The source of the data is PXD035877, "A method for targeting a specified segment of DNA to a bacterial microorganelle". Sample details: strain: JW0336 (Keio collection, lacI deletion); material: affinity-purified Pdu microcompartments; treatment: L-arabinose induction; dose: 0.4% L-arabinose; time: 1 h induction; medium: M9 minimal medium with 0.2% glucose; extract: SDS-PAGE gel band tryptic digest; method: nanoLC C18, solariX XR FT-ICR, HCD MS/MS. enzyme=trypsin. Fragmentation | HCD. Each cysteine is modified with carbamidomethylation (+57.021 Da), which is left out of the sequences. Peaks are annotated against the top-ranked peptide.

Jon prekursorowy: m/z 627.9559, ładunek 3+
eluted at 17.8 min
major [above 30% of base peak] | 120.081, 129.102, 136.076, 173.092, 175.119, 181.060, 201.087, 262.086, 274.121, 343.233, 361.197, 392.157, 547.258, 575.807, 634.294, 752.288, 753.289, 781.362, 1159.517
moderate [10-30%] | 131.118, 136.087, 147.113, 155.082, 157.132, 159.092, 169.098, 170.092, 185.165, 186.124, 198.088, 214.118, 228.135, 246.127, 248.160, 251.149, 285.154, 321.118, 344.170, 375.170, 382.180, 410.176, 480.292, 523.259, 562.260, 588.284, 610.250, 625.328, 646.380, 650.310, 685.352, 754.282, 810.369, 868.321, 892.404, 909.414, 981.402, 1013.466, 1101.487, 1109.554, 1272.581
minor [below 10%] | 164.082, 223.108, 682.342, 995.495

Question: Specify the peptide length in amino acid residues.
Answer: Number of residues: 16.

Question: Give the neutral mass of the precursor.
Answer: First m/z − 1.00728, then × 3: 1880.846 Da.

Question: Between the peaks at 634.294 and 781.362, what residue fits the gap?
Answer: Observed 147.068, residue mass 147.068, matched to phenylalanine (F).

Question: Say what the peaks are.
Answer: immonium F at 120.081 | immonium Y at 136.076 | immonium W at 159.092 | a2 at 173.092 | y1 at 175.119 | b2 at 201.087 | int(HI) at 251.149 | y2-NH3 at 344.170 | y2 at 361.197 | y6-H2O²⁺ at 382.180 | int(GSQH) at 410.176 | y4 at 547.258 | b6 at 610.250 | y5 at 634.294 | y6 at 781.362 | b8 at 810.369 | y7-NH3 at 892.404 | y7 at 909.414 | b10 at 1101.487 | y9 at 1159.517 | y10 at 1272.581

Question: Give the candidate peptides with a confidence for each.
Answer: AEGSQHISYQFSGEWR
Confidence in the match: high, 99%

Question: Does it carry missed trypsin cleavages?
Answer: Zero.

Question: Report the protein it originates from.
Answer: Uncharacterized protein YfeY (yfeY, P76537), residues 152 to 167.